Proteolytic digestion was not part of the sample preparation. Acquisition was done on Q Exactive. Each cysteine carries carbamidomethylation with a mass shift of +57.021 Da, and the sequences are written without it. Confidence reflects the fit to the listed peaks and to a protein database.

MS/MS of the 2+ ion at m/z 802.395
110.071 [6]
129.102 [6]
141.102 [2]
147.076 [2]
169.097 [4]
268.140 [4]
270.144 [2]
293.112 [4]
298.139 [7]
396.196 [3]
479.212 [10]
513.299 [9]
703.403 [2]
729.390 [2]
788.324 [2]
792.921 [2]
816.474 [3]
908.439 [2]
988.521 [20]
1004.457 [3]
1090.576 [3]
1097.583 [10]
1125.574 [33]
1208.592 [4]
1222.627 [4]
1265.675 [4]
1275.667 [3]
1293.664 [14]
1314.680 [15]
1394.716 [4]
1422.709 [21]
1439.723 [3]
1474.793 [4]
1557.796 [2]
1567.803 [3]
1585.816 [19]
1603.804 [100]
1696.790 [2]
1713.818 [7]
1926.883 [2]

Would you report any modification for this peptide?
Yes, modified as follows: cyclisation to pyroglutamate on the N-terminus.

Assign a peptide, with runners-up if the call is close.
(-17.03)-QRQPPLLGDHPAEY [99%]

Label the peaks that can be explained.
[(479.212, "y4"), (788.324, "y7"), (1208.592, "y11"), (268.140, "b2"), (396.196, "b3"), (816.474, "b7"), (988.521, "b9"), (1125.574, "b10"), (1222.627, "b11"), (1293.664, "b12"), (1422.709, "b13"), (293.112, "y2-H2O"), (1275.667, "b12-H2O"), (1097.583, "a10"), (1265.675, "a12"), (1394.716, "a13"), (298.139, "int(PAE)"), (110.071, "imm. H")]

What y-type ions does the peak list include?
y4, y7 and y11.